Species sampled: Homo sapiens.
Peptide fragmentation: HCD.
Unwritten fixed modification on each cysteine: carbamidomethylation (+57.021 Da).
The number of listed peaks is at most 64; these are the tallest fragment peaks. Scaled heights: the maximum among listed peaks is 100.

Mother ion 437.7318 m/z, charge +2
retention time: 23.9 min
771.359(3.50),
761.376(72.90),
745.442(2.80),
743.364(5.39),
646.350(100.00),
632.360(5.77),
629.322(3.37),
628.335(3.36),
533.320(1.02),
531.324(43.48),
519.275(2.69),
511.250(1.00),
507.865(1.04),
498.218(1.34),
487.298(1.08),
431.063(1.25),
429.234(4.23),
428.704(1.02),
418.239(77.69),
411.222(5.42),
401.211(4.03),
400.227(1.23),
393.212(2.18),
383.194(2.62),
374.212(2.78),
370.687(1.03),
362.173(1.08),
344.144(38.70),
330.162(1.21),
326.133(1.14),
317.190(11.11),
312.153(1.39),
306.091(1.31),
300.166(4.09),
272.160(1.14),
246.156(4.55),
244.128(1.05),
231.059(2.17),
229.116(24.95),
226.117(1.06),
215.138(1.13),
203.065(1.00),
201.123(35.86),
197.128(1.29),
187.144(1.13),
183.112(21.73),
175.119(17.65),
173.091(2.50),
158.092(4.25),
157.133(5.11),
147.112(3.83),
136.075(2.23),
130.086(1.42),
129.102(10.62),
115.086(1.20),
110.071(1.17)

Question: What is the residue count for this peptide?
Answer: A total of 8 residues.

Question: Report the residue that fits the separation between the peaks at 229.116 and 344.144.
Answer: Here the gap is 115.028, a match for aspartate (D) with its residue mass of 115.027.

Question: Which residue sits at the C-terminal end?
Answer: Arginine, written R.

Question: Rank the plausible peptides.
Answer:
1. LDDITAAR - probable, 90%

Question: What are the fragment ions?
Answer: 646.35 = y6 | 418.24 = y4 | 761.38 = y7 | 531.32 = y5 | 344.14 = b3 | 201.12 = a2 | 229.12 = b2 | 175.12 = y1 | 317.19 = y3 | 743.36 = y7-H2O | 246.16 = y2 | 158.09 = y1-NH3 | 300.17 = y3-NH3 | 401.21 = y4-NH3 | 628.34 = y6-H2O | 173.09 = int(TA) | 231.06 = int(DD) | 197.13 = int(IT-H2O) | 400.23 = y4-H2O | 326.13 = b3-H2O | 187.14 = int(IT-CO) | 215.14 = int(IT) | 226.12 = int(TAA-H2O) | 244.13 = int(TAA) | 203.07 = int(DD-CO)

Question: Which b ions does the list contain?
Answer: b2 and b3.